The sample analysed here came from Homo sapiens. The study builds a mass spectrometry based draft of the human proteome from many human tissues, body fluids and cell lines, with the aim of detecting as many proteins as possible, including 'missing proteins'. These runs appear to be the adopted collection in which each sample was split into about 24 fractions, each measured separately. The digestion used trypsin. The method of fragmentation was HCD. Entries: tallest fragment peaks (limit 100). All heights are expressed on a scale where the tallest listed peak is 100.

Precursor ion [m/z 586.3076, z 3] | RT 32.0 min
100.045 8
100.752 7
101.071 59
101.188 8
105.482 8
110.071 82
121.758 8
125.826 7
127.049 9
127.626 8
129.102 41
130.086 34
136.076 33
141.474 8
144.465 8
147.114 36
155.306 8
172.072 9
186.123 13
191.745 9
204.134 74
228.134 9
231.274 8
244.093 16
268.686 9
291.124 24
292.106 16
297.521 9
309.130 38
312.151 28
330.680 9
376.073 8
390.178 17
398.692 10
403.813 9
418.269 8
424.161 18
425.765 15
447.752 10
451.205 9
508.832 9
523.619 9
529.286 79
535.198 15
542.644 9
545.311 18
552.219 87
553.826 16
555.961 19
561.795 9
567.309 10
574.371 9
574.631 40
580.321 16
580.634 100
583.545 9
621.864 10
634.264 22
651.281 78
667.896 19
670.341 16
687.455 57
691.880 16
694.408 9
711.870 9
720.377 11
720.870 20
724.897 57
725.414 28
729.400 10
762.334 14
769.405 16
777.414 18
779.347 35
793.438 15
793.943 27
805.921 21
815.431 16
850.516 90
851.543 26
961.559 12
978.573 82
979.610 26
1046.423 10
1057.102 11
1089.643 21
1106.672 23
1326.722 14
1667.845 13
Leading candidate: GNHDGAVQQYIRTIGK
Chance of being right: 0.99
Modifications: none
Elemental formula: C75H121N25O24
Calculated mass: 1755.9016 Da
Bonds covered: 13 of 15
Source protein: Vacuolar protein sorting-associated protein 11 homolog (VPS11, Q9H270)
Species: Homo sapiens
What each peak is: parent-NH3+++ (580.634), y7 (850.516), b6 (552.219), y8 (978.573), immonium H (110.071), y14+++ (529.286), b7 (651.281), y2 (204.134), immonium Q (101.071), y13++ (724.897), y6 (687.455), y1-H2O (129.102), b3 (309.130), y1 (147.114), b8 (779.347), y1-NH3 (130.086), immonium Y (136.076), y14++ isotope (793.943), b3-H2O (291.124), b7-NH3 (634.264), b15++ (805.921), b13++ (720.870), b4 (424.161), b14++ (777.414), y9-NH3++ (545.311), b8++ (390.178), DGA internal (244.093), y9++ (553.826), b3-NH3 (292.106), b12++ (670.341), y7++ (425.765), y14++ (793.438), b6-NH3 (535.198), b8-NH3 (762.334), y2-H2O (186.123), y8-NH3 (961.559), b2 (172.072), y5 (574.371), VQ internal (228.134), y4 (418.269)